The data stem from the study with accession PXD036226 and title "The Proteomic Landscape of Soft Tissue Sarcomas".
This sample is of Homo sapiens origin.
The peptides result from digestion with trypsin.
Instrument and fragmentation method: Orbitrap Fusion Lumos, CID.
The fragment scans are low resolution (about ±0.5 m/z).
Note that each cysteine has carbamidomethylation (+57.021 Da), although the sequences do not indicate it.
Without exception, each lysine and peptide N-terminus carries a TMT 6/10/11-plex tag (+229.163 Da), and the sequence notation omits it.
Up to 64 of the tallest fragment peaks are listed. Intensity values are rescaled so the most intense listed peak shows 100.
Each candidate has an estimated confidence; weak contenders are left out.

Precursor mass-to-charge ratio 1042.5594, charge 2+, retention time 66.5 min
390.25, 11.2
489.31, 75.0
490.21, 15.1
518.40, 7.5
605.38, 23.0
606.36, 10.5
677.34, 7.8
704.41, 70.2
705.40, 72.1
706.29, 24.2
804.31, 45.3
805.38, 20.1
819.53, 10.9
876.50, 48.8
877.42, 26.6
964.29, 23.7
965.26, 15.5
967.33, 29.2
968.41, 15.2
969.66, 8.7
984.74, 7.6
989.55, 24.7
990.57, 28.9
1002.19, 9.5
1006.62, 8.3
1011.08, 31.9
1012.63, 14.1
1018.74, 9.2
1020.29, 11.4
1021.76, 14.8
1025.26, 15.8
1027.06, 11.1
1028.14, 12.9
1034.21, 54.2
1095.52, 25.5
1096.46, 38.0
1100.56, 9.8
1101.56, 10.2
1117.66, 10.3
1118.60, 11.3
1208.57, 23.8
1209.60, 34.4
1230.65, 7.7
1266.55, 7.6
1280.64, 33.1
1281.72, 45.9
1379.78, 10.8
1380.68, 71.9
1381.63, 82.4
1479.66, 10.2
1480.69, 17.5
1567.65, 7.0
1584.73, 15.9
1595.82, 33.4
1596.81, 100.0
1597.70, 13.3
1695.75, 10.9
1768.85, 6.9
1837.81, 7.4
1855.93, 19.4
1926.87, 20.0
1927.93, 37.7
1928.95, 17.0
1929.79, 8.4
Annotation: -
Leading candidate: unidentified